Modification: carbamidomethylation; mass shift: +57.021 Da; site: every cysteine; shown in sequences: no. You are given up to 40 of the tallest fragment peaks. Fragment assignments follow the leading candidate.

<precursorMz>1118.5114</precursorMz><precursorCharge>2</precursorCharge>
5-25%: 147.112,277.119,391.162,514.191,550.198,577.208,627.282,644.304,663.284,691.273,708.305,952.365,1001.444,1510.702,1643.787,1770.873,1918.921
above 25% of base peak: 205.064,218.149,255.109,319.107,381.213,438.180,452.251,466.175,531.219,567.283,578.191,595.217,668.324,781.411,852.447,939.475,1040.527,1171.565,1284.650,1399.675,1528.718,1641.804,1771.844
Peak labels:
y1	147.112
y2	218.149
y3	381.213
y4	452.251
y5	567.283
y6	668.324
y7	781.411
y8	852.447
y9	939.475
y10	1040.527
y11	1171.565
y12	1284.650
y13	1399.675
y14	1528.718
y15	1641.804
b2	205.064
b3	319.107
b4	466.175
b5	595.217
b6	708.305
b8	952.365
y14-H2O	1510.702
b3-CH4SO	255.109
b5-CH4SO	531.219
b5-H2O	577.208
b5-NH3	578.191
b6-CH4SO	644.304
b6-NH3	691.273
a4	438.180
int(FE)	277.119
int(NFE)	391.162
Peptide: M[Oxidation]GNFELEDLMTSALTDAYAK
Chance of being right: 99%
Mods: oxidation on M1
Intensity explained: 88%
Backbone bonds with an ion: 18 of 19
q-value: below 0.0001
Observed mass: 2235.008 Da

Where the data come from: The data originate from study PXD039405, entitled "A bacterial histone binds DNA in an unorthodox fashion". Recorded for this sample: organism: Bdellovibrio bacteriovorus; material: cells; extract: whole cell extract; method: Q Exactive, HCD, 120 min gradient. The digest was prepared with trypsin. Tandem mass spectra were obtained by HCD.